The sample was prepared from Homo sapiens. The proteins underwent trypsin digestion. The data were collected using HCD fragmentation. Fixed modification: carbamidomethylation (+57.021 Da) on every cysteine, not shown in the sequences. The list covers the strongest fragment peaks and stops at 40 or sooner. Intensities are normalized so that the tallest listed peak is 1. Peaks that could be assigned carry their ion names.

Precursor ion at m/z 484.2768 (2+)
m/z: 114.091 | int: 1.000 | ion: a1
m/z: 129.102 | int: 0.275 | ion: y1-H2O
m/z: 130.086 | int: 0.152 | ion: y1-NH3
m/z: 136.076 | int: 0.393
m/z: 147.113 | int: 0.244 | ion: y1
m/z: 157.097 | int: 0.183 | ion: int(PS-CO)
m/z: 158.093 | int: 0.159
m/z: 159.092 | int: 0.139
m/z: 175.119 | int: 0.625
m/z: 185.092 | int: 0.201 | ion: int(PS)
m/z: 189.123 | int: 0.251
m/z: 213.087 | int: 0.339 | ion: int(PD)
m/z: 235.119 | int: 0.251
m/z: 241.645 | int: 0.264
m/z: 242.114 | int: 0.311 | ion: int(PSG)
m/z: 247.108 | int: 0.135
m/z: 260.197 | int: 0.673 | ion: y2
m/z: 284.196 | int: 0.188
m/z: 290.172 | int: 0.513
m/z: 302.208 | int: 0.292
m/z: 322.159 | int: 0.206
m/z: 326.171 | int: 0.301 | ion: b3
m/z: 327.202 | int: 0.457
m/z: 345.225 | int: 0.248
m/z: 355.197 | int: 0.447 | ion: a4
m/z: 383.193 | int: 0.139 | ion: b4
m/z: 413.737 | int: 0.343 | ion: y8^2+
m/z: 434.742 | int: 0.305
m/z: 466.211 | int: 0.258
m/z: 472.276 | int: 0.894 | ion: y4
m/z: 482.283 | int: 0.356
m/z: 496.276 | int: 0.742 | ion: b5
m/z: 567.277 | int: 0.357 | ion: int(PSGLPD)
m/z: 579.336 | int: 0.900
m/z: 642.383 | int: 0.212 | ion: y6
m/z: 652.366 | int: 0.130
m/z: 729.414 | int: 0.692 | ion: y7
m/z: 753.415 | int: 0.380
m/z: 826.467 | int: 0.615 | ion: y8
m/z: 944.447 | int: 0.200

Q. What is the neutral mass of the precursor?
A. 966.539 Da [(m/z − 1.00728) × 2].

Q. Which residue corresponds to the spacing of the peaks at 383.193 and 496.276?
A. The observed gap, 113.083, agrees with the residue mass of leucine or isoleucine (L/I), 113.084.

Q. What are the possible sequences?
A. [+42.0106]-VPSGLPDLK 0.99

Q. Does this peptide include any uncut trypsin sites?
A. Count: 0.

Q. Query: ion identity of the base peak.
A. The peak at m/z 114.091 is the ion a1, which here means the first residue (V), charge 1+, minus CO.

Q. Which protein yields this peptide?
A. Biglycan (BGN, P21810), residues 292 to 300.

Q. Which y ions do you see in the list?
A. y1, y2, y4, y6, y7 and y8.